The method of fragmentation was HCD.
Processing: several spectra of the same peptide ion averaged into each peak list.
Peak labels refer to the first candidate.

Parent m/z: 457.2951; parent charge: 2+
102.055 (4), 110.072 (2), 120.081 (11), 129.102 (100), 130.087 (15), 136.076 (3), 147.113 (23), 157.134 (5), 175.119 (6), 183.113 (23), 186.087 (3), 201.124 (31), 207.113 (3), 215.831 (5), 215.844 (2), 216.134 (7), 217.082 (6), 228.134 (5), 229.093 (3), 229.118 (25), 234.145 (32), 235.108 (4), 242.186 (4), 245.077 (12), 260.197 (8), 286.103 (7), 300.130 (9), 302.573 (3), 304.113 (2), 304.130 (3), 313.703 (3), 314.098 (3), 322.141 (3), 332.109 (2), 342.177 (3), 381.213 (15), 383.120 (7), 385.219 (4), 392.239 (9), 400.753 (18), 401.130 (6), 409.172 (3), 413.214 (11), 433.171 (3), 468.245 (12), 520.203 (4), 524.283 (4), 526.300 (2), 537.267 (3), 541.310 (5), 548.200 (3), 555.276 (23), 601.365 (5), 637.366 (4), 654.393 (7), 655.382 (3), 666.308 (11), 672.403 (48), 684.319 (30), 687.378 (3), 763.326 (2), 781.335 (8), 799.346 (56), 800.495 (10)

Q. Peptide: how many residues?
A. 8 residues in total.

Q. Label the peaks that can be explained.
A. 129.102 is y1-H2O, 130.087 is y1-NH3, 147.113 is y1, 242.186 is b2, 260.197 is y2, 300.130 is internal ANN, 342.177 is internal NNL, 392.239 is y7-NH3++, 400.753 is y7++, 413.214 is internal ANNL, 524.283 is b5-NH3, 541.310 is b5, 601.365 is y5, 637.366 is b6-NH3, 654.393 is b6, 655.382 is y6-NH3, 672.403 is y6, 800.495 is y7

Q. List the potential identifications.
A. LKANNLLK, secure, 99%